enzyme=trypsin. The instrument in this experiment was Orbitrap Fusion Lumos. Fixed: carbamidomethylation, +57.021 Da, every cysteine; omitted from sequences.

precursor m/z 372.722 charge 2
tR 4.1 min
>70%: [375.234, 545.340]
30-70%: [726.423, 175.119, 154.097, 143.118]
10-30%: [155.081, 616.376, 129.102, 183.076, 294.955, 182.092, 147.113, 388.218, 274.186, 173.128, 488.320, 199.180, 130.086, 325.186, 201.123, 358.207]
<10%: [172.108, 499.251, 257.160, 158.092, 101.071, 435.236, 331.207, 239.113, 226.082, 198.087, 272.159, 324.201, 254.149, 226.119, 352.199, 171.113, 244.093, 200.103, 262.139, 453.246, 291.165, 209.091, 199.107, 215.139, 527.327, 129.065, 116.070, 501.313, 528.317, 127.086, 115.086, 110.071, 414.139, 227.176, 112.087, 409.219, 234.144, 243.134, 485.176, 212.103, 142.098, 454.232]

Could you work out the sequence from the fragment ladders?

Precursor record: m/z 372.722 | charge 2+ | neutral mass 743.429 Da.

y-ion series, C-terminus onward, starting at 19.018 (water plus a proton):
y1 175.119: +156.101 = R
y2 274.186: +99.067 = V
y3 375.234: +101.048 = T
y4 488.320: +113.086 = L/I
y5 545.340: +57.020 = G
y6 616.376: +71.036 = A
Remainder from the last y ion to MH+: 128.06 = Q

The matching peptide is QAGITVR; 743.429 Da is its calculated mass. The masses do not tell L from I, so that choice is not read from the ladders.

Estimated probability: 99%
Assigned peaks:
a1 101.071
immonium R-NH3 112.087
int AG 129.065
int GI-CO 143.118
y1-NH3 158.092
int GI 171.113
a2 172.108
int TV-CO 173.128
y1 175.119
b2-H2O 182.092
b2-NH3 183.076
b2 200.103
int TV 201.123
int IT 215.139
b3-H2O 239.113
int GIT-H2O 254.149
y2-NH3 257.160
int GIT 272.159
y2 274.186
b4-H2O 352.199
y3-NH3 358.207
y3 375.234
b5-H2O 453.246
b5-NH3 454.232
y4 488.320
y5-H2O 527.327
y5-NH3 528.317
y5 545.340
y6 616.376